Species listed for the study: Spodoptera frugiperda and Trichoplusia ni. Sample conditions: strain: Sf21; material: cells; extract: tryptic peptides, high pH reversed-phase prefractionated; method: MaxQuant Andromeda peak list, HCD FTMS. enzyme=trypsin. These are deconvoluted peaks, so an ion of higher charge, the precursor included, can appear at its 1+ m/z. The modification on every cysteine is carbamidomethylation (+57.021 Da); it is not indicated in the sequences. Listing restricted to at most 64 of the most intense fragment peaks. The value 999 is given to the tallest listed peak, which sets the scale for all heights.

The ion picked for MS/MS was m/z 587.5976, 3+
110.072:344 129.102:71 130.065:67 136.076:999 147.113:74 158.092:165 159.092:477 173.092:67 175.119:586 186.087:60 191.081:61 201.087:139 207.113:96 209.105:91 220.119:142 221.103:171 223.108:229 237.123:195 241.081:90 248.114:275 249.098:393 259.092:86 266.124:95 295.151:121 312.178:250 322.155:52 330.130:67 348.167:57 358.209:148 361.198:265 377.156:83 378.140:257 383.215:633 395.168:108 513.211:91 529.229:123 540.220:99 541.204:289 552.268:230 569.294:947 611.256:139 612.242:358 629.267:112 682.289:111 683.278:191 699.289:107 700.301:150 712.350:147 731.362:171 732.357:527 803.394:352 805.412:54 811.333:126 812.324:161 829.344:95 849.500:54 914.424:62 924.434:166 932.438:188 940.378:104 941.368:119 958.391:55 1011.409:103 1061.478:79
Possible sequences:
1. QHEYAAEEAYWAHR: 0.99
Modified residues: none | Elemental formula: C79H105N23O24 | Calculated monoisotopic mass: 1759.7703 Da | Error: +0.4 ppm | Share of listed intensity explained: 79% | Bond coverage: 11 of 13 | Neutral mass: 1759.771 Da | Order taken from the database: Q1-H2, Y4-A5
Fragment assignments:
| m/z | ion |
|---|---|
| 110.07 | imm(H) |
| 136.08 | imm(Y) |
| 158.09 | y1-NH3+ |
| 159.09 | imm(W) |
| 173.09 | AE-CO internal |
| 175.12 | y1+ |
| 201.09 | AE internal |
| 209.11 | AH internal |
| 241.08 | EE-H2O internal |
| 248.11 | b2-H2O+ |
| 249.10 | b2-NH3+ |
| 259.09 | EE internal |
| 266.12 | b2+ |
| 295.15 | y2-NH3+ |
| 312.18 | y2+ |
| 330.13 | AEE internal |
| 377.16 | b3-H2O+ |
| 378.14 | b3-NH3+ |
| 383.22 | y3+ |
| 395.17 | b3+ |
| 540.22 | b4-H2O+ |
| 541.20 | b4-NH3+ |
| 552.27 | y4-NH3+ |
| 569.29 | y4+ |
| 611.26 | b5-H2O+ |
| 612.24 | b5-NH3+ |
| 629.27 | b5+ |
| 682.29 | b6-H2O+ |
| 683.28 | b6-NH3+ |
| 700.30 | b6+ |
| 732.36 | y5+ |
| 803.39 | y6+ |
| 811.33 | b7-H2O+ |
| 812.32 | b7-NH3+ |
| 829.34 | b7+ |
| 914.42 | y7-H2O+ |
| 932.44 | y7+ |
| 940.38 | b8-H2O+ |
| 941.37 | b8-NH3+ |
| 958.39 | b8+ |
| 1011.41 | b9-H2O+ |
| 1061.48 | y8+ |